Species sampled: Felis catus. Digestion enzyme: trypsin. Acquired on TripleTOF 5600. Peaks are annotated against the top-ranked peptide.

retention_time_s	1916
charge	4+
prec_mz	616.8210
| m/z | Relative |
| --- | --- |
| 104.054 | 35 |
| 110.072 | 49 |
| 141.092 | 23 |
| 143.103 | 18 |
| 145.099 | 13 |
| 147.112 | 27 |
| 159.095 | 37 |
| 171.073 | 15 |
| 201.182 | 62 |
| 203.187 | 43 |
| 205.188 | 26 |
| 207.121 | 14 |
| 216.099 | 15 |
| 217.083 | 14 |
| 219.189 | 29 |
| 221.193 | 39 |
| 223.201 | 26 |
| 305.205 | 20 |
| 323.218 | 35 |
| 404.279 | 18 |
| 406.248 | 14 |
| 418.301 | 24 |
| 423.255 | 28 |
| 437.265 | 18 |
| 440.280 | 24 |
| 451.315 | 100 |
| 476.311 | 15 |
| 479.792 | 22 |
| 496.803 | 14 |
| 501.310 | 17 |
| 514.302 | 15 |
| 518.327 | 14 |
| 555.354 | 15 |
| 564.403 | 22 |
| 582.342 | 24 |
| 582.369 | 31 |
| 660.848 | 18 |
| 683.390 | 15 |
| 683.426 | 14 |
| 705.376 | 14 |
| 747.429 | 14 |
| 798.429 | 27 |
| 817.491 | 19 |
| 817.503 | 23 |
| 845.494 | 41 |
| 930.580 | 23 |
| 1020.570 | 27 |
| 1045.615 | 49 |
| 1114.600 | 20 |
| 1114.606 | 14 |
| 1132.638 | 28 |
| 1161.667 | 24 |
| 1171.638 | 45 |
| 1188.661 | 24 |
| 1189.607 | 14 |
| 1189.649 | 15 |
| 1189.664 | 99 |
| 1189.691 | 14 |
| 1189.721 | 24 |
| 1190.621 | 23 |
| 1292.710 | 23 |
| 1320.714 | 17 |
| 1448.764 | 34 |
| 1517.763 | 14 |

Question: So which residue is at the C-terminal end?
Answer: Lysine, i.e. K.

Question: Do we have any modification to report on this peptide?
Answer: Yes, modified as follows: an iTRAQ 8-plex tag on the N-terminus and an iTRAQ 8-plex tag on K17.

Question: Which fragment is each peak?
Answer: y1 = 451.315, y2 = 582.369, y4 = 798.429, b2 = 518.327, b5 = 845.494, b5^2 = 423.255, b6^2 = 479.792, b7 = 1045.615, b8 = 1132.638, b9 = 1189.664, b10 = 1320.714, b10^2 = 660.848, b11 = 1448.764, b2-NH3 = 501.310, b7-H2O^2 = 514.302, b9-H2O = 1171.638, b12-H2O = 1517.763, a5 = 817.503, a9 = 1161.667, a10 = 1292.710, M immonium = 104.054

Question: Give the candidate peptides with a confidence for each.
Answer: [iTRAQ8plex]-GRPMVISSGMQSMDTMK[iTRAQ8plex], probability 99%